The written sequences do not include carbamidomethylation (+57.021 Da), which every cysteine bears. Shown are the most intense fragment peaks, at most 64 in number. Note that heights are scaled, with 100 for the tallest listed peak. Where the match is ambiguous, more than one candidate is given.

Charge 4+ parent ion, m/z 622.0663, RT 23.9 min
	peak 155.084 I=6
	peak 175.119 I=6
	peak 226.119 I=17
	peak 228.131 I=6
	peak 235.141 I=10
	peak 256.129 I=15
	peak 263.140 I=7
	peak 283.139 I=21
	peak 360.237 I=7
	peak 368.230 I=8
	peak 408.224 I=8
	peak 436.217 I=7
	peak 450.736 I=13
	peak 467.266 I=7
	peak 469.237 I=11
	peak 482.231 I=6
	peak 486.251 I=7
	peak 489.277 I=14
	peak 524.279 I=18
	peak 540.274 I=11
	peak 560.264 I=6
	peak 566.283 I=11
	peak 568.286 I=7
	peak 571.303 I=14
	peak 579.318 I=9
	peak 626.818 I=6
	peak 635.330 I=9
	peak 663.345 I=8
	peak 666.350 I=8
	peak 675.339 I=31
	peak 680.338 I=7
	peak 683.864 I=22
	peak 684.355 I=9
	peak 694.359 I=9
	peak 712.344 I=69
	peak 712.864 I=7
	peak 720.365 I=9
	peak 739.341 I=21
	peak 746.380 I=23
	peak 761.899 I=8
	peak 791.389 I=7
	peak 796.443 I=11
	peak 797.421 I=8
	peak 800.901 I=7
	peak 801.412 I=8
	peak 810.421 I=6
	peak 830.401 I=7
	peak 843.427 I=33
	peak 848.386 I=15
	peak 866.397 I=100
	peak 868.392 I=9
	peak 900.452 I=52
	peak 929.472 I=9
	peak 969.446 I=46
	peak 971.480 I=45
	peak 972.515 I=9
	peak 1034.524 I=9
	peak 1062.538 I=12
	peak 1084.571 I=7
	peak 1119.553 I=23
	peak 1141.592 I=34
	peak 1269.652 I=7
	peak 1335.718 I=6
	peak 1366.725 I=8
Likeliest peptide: GDAGPKGEPGPVGPQGLAGPAGEEGKR, probability 98%
Modified residues: none; Elemental formula: C105H169N33O37; Calculated mass: 2484.2357 Da; Precursor error: +0.2 ppm; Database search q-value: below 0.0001; Order not shown by the fragments: G1-G10, G22-E23, G25-K26
Fragment annotation: y1 (175.119) | int PQ (226.119) | b7-H2O++ (283.139) | y3 (360.237) | int PGPVG (408.224) | y9++ (450.736) | b11++ (482.231) | y10++ (486.251) | y4 (489.277) | int PQGLAG (524.279) | b13++ (560.264) | y12++ (571.303) | y13-NH3++ (626.818) | y13++ (635.330) | y6 (675.339) | y14++ (683.864) | y7 (746.380) | y16++ (761.899) | y17-H2O++ (801.412) | y17++ (810.421) | y8 (843.427) | b10-H2O (848.386) | b10 (866.397) | y9 (900.452) | y10 (971.480) | a12 (1034.524) | b12 (1062.538) | y11 (1084.571) | b13 (1119.553) | y12 (1141.592) | y13 (1269.652) | y14 (1366.725)

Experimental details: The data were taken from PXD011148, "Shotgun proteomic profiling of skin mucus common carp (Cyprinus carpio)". Material from Cyprinus carpio was analysed. Mucus solubilized in urea/thiourea/CHAPS lysis buffer, sonicated; 1D SDS-PAGE, silver staining, in-gel trypsin digestion; nano-LC on a 25 cm PepMap C18 column, TripleTOF 5600+ with IDA library runs and SWATH quantification. Sample details: material: skin mucus; treatment: non-exposed control; group: non-exposed control. The digestion used trypsin. Mass spectrometer used: TripleTOF 5600.